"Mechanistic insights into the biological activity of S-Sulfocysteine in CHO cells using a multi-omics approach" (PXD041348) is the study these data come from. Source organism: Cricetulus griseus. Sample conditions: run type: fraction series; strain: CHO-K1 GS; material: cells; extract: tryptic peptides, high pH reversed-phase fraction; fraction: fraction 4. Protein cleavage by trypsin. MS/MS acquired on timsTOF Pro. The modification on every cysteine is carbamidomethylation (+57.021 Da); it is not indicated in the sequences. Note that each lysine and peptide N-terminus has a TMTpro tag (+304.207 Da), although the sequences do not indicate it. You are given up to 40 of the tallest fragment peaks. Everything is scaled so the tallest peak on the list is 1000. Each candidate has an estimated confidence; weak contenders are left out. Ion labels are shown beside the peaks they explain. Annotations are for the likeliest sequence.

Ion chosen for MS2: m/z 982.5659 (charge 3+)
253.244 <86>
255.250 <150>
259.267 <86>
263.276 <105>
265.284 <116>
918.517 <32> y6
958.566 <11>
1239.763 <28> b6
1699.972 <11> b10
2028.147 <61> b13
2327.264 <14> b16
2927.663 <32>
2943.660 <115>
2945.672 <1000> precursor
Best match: SNTISKPYISNTLPSDAPK
Est. probability: 60%
Measured neutral mass: 2944.676 Da